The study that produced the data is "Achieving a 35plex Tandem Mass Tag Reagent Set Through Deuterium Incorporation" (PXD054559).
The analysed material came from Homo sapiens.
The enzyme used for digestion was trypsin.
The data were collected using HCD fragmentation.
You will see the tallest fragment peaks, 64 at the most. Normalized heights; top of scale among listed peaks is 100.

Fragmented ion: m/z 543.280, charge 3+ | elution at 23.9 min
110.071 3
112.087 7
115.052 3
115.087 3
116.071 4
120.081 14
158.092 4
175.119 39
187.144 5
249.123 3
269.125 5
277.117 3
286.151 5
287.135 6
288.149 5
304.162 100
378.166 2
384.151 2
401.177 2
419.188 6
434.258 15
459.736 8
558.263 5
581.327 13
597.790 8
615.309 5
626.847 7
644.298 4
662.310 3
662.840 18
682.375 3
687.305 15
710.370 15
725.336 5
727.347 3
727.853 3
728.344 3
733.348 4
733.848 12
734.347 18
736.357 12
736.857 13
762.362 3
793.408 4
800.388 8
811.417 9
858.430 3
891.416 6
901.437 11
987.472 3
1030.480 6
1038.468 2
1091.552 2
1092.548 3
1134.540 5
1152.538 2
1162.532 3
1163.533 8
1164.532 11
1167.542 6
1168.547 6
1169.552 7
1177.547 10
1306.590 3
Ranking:
  (+304.21)-EFETIERDER (prob. 0.99)
PTMs: a TMTpro tag on the N-terminus; Formula: C63[13C]7H111N17[15N]2O25; Intensity explained: 64%; Cleavages seen: 8 of 9; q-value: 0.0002; From protein: Cleavage and polyadenylation specificity factor subunit 1 (CPSF1, Q10570); Residues: 1056-1065; Order not shown by the fragments: I5-E6
Peak labels: 304.162 [y2], 175.119 [y1], 662.840 [b8++], 434.258 [b1], 687.305 [y5-NH3], 710.370 [b3], 120.081 [imm F], 581.327 [b2], 901.437 [y7-NH3], 1177.547 [y9-NH3], 811.417 [b4], 800.388 [y6-NH3], 459.736 [y7++], 597.790 [y9++], 112.087 [imm R-NH3], 419.188 [y3], 1030.480 [y8-NH3], 287.135 [y2-NH3], 286.151 [y2-H2O], 288.149 [y4++], 558.263 [y4-NH3], 793.408 [b4-H2O], 158.092 [y1-NH3], 277.117 [int FE], 682.375 [a3], 249.123 [int FE-CO], 401.177 [y3-H2O], 378.166 [int FET]